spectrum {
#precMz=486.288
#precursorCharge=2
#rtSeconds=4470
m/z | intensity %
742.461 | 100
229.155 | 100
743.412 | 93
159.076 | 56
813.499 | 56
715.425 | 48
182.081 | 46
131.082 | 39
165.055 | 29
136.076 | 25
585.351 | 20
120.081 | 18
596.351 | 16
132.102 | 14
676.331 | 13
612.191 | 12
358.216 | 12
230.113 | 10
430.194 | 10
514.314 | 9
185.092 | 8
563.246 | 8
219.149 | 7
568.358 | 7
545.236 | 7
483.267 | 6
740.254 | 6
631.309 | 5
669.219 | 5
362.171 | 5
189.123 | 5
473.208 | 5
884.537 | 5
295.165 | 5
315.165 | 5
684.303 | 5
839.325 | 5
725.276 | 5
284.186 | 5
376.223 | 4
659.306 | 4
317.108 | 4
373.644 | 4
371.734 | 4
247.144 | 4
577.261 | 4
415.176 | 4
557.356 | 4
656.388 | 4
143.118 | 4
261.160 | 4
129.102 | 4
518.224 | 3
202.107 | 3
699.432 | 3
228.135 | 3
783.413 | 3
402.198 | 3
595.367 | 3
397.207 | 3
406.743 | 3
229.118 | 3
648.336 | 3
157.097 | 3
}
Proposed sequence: SAAPRLFPL
How sure: very strong
Also possible: nothing close
Mods: none; Intensity explained: 64%; Bonds covered: 7 of 8; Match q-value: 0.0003; Source protein: Ephrin-A1 (EFNA1, P20827); Location: 182-190; Taxon: Homo sapiens; Residues the ladder does not order: P4-R5
Identified fragments: 132.102: y1, 229.155: y2, 376.223: y3, 742.461: y6, 371.734: y6++, 813.499: y7, 884.537: y8, 159.076: b2, 230.113: b3, 483.267: b5, 596.351: b6, 743.412: b7, 131.082: a2, 568.358: a6, 715.425: a7, 261.160: internal-LF, 514.314: internal-PRLF, 120.081: Imm-F

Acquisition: The biological source of the sample is Homo sapiens. Conditions of this sample: extract: HLA-I bound peptides (immunoprecipitation). These peptides were analyzed without prior protease digestion. Instrument: Orbitrap Fusion Lumos (fragmentation by HCD).